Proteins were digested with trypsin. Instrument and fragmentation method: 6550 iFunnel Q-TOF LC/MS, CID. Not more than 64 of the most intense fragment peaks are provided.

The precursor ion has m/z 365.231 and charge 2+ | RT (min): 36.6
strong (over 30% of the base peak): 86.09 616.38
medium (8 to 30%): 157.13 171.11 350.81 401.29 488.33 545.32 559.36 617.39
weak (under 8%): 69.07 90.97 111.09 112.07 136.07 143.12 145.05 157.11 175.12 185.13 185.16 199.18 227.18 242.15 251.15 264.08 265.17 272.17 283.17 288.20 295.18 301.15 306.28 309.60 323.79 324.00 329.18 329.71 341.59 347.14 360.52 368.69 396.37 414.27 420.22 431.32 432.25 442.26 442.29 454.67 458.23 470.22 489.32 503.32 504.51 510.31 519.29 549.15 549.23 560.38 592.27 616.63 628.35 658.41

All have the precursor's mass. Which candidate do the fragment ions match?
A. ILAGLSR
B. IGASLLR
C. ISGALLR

Candidate B. b and y ions that find a matching peak: 3 for A, 9 for B and 5 for C.

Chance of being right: 90%
Fragment matches: {"86.09": "imm L/I", "143.12": "a2", "171.11": "b2", "242.15": "b3", "288.20": "y2", "329.18": "b4", "401.29": "y3", "414.27": "a5", "442.26": "b5", "488.33": "y4", "559.36": "y5", "616.38": "y6"}